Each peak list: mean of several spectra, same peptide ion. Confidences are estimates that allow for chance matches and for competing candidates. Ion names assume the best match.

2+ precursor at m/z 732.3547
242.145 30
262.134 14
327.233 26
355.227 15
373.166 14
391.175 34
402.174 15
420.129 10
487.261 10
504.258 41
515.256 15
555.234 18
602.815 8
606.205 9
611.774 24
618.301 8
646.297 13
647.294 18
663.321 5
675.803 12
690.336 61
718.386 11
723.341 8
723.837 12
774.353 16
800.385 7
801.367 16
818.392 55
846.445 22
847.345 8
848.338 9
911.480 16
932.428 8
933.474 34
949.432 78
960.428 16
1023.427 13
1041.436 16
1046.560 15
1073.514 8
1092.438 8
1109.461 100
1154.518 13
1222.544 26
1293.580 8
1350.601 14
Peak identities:
  262.134 y2
  391.175 y3
  504.258 y4
  690.336 y5
  818.392 y6
  949.432 y7
  1109.461 y8
  555.234 y8++
  1222.544 y9
  611.774 y9++
  1293.580 y10
  647.294 y10++
  1350.601 y11
  675.803 y11++
  242.145 b3
  355.227 b4
  515.256 b5
  646.297 b6
  774.353 b7
  960.428 b8
  1073.514 b9
  373.166 y3-H2O
  800.385 y6-H2O
  801.367 y6-NH3
  1092.438 y8-NH3
  327.233 a4
  487.261 a5
  618.301 a6
  932.428 a8
  723.341 precursor-H2O++
  723.837 precursor-NH3++
  402.174 int GALC[+57.0215]
  420.129 int C[+57.0215]MQ
  606.205 int C[+57.0215]MQW
Possible identities: {"LGALC[+57.0215]MQWLEDK": "99%"}
Modified residues: carbamidomethylation on C5; Bonds covered: 10 of 11

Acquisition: Sample source (organism): Zea mays. Tandem mass spectra were obtained by CID.